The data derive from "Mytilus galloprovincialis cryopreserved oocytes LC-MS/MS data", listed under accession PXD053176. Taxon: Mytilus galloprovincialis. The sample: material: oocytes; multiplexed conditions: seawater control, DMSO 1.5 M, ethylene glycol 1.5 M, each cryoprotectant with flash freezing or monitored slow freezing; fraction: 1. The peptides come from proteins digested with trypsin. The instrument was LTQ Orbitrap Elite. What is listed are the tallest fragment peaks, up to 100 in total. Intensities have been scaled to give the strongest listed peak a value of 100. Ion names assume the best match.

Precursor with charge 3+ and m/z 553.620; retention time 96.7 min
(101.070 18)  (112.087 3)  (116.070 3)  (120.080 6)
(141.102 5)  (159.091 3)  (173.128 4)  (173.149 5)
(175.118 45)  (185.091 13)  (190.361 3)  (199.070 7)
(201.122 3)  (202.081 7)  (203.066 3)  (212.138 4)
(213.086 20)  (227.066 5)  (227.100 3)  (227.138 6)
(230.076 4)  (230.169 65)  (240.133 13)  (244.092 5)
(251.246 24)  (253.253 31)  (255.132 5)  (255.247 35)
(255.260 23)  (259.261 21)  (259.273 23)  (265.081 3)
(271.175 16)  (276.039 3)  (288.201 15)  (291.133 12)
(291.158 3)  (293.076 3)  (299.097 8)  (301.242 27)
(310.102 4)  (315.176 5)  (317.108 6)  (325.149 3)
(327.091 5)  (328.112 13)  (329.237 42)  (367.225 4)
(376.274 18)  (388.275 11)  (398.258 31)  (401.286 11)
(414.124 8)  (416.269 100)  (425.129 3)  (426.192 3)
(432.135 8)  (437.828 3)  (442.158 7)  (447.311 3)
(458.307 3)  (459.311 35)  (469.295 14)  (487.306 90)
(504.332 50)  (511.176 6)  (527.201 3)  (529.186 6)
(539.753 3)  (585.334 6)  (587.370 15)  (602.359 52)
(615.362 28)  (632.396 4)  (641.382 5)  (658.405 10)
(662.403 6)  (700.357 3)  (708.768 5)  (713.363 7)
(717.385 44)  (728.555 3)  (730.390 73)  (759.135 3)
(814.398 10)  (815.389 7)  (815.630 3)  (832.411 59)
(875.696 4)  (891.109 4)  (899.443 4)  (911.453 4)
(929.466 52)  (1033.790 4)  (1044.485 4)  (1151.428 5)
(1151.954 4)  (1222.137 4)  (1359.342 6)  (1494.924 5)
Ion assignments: 175.118 is y1 +R, 288.201 is y2 +L, 401.286 is y3 +I, 602.359 is y5 +NS, 717.385 is y6 +D, 832.411 is y7 +D, 929.466 is y8 +P, 1044.485 is y9 +D, 329.237 is b1 +(tmt)-V, 416.269 is b2 +S, 487.306 is b3 +A, 615.362 is b4 +Q, 730.390 is b5 +D, 271.175 is y2-NH3, 585.334 is y5-NH3, 700.357 is y6-NH3, 814.398 is y7-H2O, 815.389 is y7-NH3, 911.453 is y8-H2O, 398.258 is b2-H2O, 469.295 is b3-H2O, 713.363 is b5-NH3, 301.242 is a1, 388.275 is a2, 459.311 is a3, 587.370 is a4, 173.128 is internal SI-CO, 185.091 is internal DP-CO, 201.122 is internal SI, 202.081 is internal NS, 213.086 is internal DP, 230.076 is internal DN, 244.092 is internal QD, 299.097 is internal DNS-H2O, 317.108 is internal DNS, 328.112 is internal DPD, 432.135 is internal DDNS, 442.158 is internal PDDN, 529.186 is internal PDDNS, 101.070 is immonium Q, 112.087 is immonium R-NH3, 230.169 is intact tag
Leading candidate: (tmt)-VSAQDPDDNSILR, probability 99%
Modified residues: a TMT 6/10/11-plex tag on the N-terminus
Calculated mass: 1657.8474 Da
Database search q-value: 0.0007
Protein: cellulase (MGAL_10B058072, A0A8B6CAT4)
Taxon: Mytilus galloprovincialis
Precursor neutral mass: 1657.838 Da
Stretches of unproven order: N9-S10